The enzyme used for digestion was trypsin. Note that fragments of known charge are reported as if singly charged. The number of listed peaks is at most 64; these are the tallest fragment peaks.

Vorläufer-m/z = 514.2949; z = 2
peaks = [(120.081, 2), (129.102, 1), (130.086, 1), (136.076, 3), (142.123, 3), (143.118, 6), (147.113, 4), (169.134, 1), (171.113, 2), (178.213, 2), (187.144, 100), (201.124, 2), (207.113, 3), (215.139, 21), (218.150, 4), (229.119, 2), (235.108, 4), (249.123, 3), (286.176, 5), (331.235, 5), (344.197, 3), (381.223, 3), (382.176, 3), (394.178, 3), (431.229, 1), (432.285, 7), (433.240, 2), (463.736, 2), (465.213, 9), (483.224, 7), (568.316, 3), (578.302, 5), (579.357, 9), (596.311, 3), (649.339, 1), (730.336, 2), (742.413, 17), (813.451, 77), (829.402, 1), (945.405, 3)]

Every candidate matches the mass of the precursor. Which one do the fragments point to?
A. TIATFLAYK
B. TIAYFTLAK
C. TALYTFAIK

(B)

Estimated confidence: 0.99
Fragment assignments: y1 = 147.113; y2 = 218.150; y3 = 331.235; y4 = 432.285; y5 = 579.357; y6 = 742.413; y7 = 813.451; b2 = 215.139; b3 = 286.176; b5 = 596.311; y1-H2O = 129.102; y1-NH3 = 130.086; y2-NH3 = 201.124; b4-H2O = 431.229; b5-H2O = 578.302; a2 = 187.144; a5 = 568.316; int AY-CO = 207.113; int AY = 235.108; int FT = 249.123; int AYF = 382.176; int AYFT = 483.224; imm. F = 120.081; imm. Y = 136.076